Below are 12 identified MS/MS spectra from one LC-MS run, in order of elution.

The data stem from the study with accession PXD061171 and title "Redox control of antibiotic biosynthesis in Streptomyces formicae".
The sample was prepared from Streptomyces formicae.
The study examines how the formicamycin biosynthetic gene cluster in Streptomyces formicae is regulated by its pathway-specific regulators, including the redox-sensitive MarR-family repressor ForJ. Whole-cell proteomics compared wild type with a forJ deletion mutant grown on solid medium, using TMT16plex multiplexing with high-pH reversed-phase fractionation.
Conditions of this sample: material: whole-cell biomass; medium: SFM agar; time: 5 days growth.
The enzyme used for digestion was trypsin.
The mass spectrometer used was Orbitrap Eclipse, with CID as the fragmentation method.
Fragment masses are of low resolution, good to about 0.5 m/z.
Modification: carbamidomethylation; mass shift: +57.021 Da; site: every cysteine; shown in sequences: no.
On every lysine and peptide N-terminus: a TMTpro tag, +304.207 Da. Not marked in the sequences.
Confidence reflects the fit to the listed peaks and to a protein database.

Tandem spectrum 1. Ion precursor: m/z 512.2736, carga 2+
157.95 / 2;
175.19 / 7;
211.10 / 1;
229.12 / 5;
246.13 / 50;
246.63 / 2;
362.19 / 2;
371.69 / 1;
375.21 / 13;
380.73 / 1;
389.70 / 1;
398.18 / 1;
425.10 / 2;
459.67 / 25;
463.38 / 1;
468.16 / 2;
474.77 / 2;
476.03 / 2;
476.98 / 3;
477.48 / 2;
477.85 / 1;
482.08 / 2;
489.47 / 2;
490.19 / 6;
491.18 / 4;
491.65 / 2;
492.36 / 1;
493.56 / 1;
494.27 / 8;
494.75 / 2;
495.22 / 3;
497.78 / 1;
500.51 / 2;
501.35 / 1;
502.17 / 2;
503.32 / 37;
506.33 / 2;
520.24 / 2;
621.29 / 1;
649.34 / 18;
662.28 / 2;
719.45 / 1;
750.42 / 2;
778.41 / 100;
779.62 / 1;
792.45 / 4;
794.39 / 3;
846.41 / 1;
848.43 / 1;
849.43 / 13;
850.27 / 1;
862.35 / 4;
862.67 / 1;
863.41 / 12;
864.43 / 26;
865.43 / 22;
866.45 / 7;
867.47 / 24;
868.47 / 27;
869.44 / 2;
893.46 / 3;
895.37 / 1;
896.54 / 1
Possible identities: {"GGTEEAR": "95%"}
Peak assignments:
m/z 778.41: b5
m/z 246.13: y2
m/z 503.32: p-H2O++
m/z 649.34: b4
m/z 849.43: b6
m/z 375.21: y3
m/z 175.19: y1
m/z 229.12: y2-NH3
m/z 362.19: b1
m/z 520.24: b3
m/z 750.42: a5
m/z 850.27: b6 isotope

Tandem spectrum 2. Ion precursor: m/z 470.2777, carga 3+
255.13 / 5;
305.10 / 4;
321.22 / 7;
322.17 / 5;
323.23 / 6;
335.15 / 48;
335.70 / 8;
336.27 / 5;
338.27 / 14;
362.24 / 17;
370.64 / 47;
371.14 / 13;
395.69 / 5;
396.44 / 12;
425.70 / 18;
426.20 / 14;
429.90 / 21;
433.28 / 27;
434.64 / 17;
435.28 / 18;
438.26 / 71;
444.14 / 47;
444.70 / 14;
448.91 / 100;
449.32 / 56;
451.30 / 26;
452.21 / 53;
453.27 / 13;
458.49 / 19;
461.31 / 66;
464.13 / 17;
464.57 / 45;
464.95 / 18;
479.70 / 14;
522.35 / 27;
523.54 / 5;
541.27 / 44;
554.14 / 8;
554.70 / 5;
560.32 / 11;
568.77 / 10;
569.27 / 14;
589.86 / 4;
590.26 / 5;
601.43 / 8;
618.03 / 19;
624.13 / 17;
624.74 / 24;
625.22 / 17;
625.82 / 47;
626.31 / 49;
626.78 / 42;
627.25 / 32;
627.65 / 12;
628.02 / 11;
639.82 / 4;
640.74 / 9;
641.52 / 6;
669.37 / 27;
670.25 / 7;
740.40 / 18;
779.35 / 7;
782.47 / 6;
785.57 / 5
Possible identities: {"VHQAM[Oxidation]AK": "85%"}
Peak assignments:
m/z 335.15: b3++ or y3++
m/z 370.64: y4++ or b4++
m/z 444.14: b5++
m/z 464.57: p-H2O+++
m/z 541.27: b2
m/z 522.35: y2
m/z 669.37: y3 or b3
m/z 433.28: y1-H2O
m/z 451.30: y1
m/z 740.40: y4 or b4
m/z 434.64: y5++
m/z 479.70: b6++
m/z 523.54: y2 isotope

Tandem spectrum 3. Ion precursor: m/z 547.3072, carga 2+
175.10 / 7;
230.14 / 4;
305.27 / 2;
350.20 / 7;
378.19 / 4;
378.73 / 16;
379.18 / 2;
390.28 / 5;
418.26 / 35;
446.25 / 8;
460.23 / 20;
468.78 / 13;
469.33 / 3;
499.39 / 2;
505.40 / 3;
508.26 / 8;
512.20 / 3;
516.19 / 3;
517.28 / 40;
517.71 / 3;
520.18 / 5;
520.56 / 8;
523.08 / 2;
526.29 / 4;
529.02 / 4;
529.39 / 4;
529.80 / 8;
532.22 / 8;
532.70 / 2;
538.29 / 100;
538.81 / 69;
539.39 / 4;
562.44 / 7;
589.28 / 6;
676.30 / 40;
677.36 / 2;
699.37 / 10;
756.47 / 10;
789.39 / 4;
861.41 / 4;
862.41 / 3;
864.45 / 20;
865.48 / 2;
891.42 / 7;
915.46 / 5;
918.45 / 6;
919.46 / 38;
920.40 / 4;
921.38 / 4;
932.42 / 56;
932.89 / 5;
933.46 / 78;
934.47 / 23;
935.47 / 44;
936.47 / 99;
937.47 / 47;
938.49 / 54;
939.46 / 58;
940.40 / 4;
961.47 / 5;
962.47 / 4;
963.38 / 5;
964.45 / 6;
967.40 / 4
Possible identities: {"ISGHGYR": "99%"}
Peak assignments:
m/z 538.29: p-H2O++
m/z 676.30: y6
m/z 919.46: b6
m/z 418.26: b1
m/z 460.23: b6++
m/z 378.73: b5++
m/z 699.37: b4
m/z 756.47: b5
m/z 532.22: y4
m/z 175.10: y1
m/z 891.42: a6
m/z 562.44: b3
m/z 589.28: y5
m/z 390.28: a1
m/z 920.40: b6 isotope
m/z 378.19: y3-NH3
m/z 505.40: b2
m/z 677.36: y6 isotope

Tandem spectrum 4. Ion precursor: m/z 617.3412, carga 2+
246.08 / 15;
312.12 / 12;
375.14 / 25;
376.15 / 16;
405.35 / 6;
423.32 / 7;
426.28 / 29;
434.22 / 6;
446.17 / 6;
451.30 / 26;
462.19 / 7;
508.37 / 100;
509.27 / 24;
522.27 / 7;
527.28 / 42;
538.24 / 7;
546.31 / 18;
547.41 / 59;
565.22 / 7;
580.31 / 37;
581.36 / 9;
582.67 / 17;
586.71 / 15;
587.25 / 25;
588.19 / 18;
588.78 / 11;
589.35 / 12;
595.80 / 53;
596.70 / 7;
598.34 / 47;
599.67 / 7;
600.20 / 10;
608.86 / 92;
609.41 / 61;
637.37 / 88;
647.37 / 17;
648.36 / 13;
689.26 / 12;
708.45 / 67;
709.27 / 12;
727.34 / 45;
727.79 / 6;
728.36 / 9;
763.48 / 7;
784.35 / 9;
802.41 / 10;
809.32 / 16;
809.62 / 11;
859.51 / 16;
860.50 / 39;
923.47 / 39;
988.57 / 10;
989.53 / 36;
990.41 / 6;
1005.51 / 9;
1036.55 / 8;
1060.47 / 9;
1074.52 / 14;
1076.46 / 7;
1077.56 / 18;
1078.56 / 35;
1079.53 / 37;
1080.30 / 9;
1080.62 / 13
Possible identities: {"QLPTDEAR": "90%"}
Peak assignments:
m/z 375.14: y3
m/z 546.31: b2
m/z 859.51: b5
m/z 246.08: y2
m/z 988.57: b6
m/z 784.35: y7-NH3
m/z 405.35: a1

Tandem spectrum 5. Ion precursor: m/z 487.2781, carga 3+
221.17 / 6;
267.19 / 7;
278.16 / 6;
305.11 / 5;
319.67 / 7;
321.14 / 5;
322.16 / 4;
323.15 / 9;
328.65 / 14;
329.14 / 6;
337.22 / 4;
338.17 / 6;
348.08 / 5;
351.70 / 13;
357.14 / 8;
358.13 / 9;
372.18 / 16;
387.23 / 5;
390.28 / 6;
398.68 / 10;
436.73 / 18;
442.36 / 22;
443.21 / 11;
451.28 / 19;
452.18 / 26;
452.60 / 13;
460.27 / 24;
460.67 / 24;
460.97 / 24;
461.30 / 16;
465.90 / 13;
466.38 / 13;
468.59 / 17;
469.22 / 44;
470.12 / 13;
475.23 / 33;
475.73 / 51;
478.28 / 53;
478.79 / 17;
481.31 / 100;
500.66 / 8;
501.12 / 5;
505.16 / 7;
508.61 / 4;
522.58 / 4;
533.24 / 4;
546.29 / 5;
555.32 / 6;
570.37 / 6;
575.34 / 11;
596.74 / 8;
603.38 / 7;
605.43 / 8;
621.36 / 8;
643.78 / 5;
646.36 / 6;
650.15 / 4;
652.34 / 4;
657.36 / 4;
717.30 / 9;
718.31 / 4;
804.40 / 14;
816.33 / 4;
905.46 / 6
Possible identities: {"HLTGTADITAR": "99%"}
Peak assignments:
m/z 481.31: p-H2O+++
m/z 460.27: y4
m/z 442.36: b1
m/z 328.65: b3++
m/z 804.40: y8
m/z 575.34: y5
m/z 500.66: b7++ or y10-H2O++
m/z 357.14: b4++
m/z 555.32: b2
m/z 646.36: y6
m/z 278.16: b2++
m/z 905.46: y9

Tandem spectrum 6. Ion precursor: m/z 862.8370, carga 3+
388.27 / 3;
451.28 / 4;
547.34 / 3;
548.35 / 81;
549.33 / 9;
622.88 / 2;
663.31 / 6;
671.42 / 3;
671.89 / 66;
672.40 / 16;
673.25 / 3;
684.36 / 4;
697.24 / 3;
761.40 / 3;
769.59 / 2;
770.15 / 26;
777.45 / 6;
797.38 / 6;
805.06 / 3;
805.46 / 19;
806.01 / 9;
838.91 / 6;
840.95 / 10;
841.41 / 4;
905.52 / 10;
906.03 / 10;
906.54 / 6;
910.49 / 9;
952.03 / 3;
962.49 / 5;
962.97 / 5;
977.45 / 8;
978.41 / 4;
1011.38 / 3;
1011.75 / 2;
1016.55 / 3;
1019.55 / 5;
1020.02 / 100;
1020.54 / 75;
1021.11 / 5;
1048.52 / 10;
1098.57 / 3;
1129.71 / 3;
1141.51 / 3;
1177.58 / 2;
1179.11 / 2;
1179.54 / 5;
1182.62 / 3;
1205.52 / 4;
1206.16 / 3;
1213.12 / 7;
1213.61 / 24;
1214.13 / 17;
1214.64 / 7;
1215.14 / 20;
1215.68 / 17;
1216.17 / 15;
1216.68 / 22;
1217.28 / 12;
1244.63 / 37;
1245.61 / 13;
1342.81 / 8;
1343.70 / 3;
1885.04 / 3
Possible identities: {"SYELLKPVAAENDPK": "99%"}
Peak assignments:
m/z 1020.02: b13++
m/z 548.35: y2
m/z 671.89: b6++
m/z 1244.63: y9
m/z 770.15: b8++
m/z 805.46: b9++
m/z 1245.61: y9 isotope
m/z 906.03: b11++
m/z 1048.52: y7
m/z 840.95: b10++
m/z 549.33: y2 isotope
m/z 910.49: b5
m/z 1342.81: b6
m/z 977.45: y6
m/z 777.45: y4
m/z 838.91: y10++
m/z 663.31: y3
m/z 797.38: b4
m/z 962.49: b12++
m/z 684.36: b3
m/z 451.28: y1
m/z 978.41: y6 isotope
m/z 1098.57: y14++
m/z 952.03: y12++
m/z 1016.55: y13++
m/z 1343.70: b6 isotope
m/z 622.88: y9++

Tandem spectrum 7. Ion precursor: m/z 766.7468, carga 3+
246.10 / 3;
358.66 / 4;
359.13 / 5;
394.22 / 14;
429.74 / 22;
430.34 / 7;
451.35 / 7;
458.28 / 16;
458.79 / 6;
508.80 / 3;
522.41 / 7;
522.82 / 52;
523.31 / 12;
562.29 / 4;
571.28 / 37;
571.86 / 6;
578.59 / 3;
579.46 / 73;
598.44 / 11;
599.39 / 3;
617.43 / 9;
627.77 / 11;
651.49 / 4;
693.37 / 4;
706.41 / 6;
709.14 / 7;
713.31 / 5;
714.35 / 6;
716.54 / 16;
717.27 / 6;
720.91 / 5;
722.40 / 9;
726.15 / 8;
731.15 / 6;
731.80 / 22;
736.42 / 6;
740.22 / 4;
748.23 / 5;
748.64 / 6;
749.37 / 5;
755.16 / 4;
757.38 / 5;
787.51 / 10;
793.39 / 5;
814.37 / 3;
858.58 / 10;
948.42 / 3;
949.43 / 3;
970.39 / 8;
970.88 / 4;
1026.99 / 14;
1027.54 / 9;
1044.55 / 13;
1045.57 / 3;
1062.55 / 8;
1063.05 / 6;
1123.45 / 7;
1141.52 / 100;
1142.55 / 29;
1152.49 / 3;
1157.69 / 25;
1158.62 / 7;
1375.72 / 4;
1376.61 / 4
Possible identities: {"IGAAVAAGELPDDTDPAALAR": "99%"}
Peak assignments:
m/z 1141.52: y11
m/z 579.46: b10++
m/z 522.82: y10++
m/z 571.28: y11++
m/z 1142.55: y11 isotope
m/z 1157.69: b10
m/z 429.74: b7++
m/z 716.54: b5
m/z 458.28: b8++ or b2-NH3
m/z 394.22: b6++
m/z 1026.99: b19++
m/z 1044.55: y10 or b9
m/z 598.44: y6
m/z 627.77: y12++ or b11++
m/z 858.58: b7
m/z 787.51: b6
m/z 617.43: b4
m/z 970.39: b18++
m/z 1062.55: b20++
m/z 430.34: y4
m/z 1158.62: b10 isotope
m/z 713.31: y7
m/z 720.91: y14++
m/z 793.39: b14++
m/z 246.10: y2
m/z 814.37: y8

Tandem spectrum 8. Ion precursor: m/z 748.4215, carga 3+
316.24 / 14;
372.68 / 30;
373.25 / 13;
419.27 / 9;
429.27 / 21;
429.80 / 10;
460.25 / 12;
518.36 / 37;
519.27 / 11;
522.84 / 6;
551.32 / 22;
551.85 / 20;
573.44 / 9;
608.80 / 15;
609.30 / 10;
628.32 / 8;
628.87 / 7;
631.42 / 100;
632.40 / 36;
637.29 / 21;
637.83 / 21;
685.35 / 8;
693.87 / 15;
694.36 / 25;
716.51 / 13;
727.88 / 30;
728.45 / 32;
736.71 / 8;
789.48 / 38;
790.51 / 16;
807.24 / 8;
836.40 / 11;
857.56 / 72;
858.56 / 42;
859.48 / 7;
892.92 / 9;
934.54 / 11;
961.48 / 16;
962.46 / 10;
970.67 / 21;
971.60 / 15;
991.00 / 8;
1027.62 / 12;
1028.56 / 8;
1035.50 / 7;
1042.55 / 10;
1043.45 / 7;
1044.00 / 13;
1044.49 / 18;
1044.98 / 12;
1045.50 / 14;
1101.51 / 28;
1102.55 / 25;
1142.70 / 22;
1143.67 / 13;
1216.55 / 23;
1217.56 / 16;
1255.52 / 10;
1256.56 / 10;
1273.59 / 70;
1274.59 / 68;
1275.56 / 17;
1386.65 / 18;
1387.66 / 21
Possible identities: {"VTEAAVDLLGLELPDDIR": "90%"}
Peak assignments:
m/z 857.56: y7
m/z 1273.59: b10
m/z 1274.59: b10 isotope
m/z 858.56: y7 isotope
m/z 518.36: y4
m/z 728.45: y6
m/z 694.36: b11++
m/z 970.67: y8
m/z 637.83: b10++
m/z 971.60: y8 isotope
m/z 608.80: b9++
m/z 1027.62: y9
m/z 519.27: y4 isotope
m/z 1028.56: y9 isotope
m/z 1035.50: b17++

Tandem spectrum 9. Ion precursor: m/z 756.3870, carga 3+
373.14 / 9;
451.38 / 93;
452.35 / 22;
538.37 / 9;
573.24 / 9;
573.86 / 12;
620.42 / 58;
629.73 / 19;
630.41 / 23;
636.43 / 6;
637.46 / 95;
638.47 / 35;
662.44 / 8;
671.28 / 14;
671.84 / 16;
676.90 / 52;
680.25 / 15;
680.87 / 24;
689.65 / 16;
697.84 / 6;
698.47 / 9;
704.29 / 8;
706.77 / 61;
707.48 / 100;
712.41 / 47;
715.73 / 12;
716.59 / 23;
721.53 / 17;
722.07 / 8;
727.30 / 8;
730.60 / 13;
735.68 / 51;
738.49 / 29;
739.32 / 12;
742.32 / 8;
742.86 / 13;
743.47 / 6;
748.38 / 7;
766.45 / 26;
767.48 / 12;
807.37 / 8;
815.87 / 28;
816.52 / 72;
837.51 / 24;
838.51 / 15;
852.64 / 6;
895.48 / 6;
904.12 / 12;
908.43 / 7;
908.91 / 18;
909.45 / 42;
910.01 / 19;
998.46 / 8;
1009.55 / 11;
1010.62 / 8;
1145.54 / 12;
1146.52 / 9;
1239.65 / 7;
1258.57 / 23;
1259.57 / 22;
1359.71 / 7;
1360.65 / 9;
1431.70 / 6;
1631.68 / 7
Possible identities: {"FDSDGDGFITAAEWK": "99%"}
Peak assignments:
m/z 637.46: y2
m/z 451.38: y1
m/z 706.77: b11-H2O++
m/z 620.42: y2-NH3
m/z 712.41: y10-H2O++
m/z 638.47: y2 isotope
m/z 815.87: b13++
m/z 766.45: y3
m/z 837.51: y4
m/z 1258.57: b9
m/z 1259.57: b9 isotope
m/z 629.73: b9++
m/z 908.91: b14++ or y14++
m/z 721.53: y10++
m/z 680.25: b10++
m/z 838.51: y4 isotope
m/z 671.28: b10-H2O++
m/z 1145.54: b8
m/z 715.73: b11++
m/z 767.48: y3 isotope
m/z 1009.55: y6
m/z 1146.52: b8 isotope
m/z 573.24: b8++
m/z 998.46: b7
m/z 742.32: b12-H2O++
m/z 1010.62: y6 isotope
m/z 1359.71: b10
m/z 748.38: y3-H2O
m/z 636.43: b3-H2O

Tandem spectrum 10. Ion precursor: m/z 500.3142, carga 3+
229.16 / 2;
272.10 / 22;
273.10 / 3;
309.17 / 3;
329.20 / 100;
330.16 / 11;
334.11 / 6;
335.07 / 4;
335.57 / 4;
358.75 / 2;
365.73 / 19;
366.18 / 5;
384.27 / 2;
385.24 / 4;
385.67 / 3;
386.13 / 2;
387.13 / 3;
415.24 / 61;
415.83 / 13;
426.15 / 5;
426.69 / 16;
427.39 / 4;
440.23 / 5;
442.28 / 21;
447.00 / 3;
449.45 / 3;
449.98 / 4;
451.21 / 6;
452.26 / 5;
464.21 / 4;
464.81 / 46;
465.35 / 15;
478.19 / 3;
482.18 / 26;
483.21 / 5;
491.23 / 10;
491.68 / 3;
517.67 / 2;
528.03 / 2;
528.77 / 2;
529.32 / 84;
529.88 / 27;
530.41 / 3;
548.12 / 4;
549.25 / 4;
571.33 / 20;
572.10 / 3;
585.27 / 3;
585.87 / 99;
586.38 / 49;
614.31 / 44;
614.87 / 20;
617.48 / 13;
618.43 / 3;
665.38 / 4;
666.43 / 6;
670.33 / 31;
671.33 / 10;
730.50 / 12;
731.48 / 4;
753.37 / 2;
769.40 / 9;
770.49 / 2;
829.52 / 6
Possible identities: {"GIAALVVELGPR": "99%"}
Peak assignments:
m/z 329.20: y3
m/z 585.87: b9++
m/z 529.32: b8++
m/z 415.24: b6++
m/z 464.81: b7++
m/z 614.31: b10++
m/z 670.33: y6
m/z 272.10: y2
m/z 442.28: y4
m/z 571.33: y5
m/z 365.73: b5++
m/z 617.48: b4
m/z 730.50: b5
m/z 671.33: y6 isotope
m/z 769.40: y7
m/z 829.52: b6
m/z 385.24: y7++
m/z 731.48: b5 isotope
m/z 618.43: b4 isotope
m/z 770.49: y7 isotope

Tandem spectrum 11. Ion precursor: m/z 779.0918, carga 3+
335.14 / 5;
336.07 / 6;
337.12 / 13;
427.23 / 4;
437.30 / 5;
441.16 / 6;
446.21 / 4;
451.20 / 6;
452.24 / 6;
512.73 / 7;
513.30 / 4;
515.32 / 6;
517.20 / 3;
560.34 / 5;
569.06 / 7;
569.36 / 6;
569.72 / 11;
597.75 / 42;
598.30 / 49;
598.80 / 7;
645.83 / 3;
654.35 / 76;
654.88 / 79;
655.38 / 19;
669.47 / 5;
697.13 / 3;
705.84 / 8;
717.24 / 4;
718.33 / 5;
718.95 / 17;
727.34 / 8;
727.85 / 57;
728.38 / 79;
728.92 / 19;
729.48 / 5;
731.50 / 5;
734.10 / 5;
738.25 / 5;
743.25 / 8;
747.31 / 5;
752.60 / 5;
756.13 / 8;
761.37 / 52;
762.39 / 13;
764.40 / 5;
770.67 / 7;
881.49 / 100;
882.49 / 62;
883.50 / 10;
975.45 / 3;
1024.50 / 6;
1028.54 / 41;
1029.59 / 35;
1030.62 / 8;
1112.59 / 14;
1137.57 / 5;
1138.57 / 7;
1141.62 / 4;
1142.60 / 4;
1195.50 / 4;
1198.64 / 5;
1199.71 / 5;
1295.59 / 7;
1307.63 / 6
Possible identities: {"AYELADGLGLFPDPALAAAR": "90%"}
Peak assignments:
m/z 881.49: y9
m/z 728.38: b11++
m/z 654.35: b10++
m/z 1028.54: y10
m/z 718.95: b11-H2O++
m/z 569.72: b8++
m/z 1307.63: b10
m/z 1024.50: b7
m/z 1137.57: b8
m/z 669.47: y7
m/z 1198.64: y12
m/z 1141.62: y11

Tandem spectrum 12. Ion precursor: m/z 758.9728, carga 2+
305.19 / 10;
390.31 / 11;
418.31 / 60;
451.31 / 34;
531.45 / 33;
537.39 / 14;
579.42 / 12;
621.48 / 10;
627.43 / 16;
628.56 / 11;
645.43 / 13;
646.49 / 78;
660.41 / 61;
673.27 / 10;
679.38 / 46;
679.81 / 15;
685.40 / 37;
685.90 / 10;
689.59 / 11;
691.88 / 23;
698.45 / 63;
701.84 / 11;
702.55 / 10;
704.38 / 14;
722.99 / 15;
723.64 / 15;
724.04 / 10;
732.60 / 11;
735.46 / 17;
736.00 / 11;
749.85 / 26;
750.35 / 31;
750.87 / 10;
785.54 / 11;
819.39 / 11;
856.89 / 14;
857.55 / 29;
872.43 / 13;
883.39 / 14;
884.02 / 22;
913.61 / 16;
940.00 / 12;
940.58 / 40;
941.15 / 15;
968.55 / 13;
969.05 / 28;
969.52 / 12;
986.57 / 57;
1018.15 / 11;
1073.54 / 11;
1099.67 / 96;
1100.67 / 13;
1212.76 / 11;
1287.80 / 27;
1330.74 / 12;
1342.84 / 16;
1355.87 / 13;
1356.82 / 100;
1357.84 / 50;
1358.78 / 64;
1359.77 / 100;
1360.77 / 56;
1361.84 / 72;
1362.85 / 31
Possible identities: {"LLEVLNSIGVR": "99%"}
Peak assignments:
m/z 1099.67: y10
m/z 660.41: b3
m/z 418.31: b1
m/z 986.57: y9
m/z 531.45: b2
m/z 750.35: p-H2O++
m/z 857.55: y8
m/z 1342.84: b10
m/z 1100.67: y10 isotope
m/z 645.43: y6
m/z 968.55: y9-H2O or b6-H2O
m/z 390.31: a1
m/z 1073.54: b7